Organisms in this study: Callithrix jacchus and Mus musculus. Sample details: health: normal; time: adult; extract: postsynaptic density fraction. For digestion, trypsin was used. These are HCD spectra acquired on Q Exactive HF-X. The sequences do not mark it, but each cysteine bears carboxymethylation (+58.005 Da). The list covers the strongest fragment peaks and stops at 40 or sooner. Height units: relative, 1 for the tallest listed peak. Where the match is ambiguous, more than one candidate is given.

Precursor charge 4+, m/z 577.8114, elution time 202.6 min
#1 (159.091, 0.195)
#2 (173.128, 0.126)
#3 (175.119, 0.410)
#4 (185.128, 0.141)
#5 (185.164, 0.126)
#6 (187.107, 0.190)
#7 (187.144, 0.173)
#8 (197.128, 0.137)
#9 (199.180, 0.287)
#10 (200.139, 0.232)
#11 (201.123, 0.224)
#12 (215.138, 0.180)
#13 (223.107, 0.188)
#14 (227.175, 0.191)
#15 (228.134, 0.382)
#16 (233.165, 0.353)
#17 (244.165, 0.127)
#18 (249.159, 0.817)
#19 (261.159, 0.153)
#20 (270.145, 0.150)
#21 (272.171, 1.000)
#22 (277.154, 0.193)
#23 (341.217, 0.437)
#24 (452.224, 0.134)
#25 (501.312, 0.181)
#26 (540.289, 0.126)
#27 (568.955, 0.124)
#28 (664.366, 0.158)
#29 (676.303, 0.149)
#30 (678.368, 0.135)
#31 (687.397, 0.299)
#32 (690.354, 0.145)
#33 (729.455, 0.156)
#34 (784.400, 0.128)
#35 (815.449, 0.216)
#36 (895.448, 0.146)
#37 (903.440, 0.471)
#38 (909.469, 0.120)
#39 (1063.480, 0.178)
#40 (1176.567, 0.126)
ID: YIITLHELLAHTPHEHVER (confidence 60%) or YILTLHELLAHTPHEHVER (confidence 25%)
Leucine and isoleucine cannot be told apart here.
Explained peaks (first sequence):
175.119,y1+
540.289,y4+
903.440,y7+
452.224,y7++
784.400,y13++
568.955,y14+++
909.469,y15++
277.154,b2+
249.159,a2+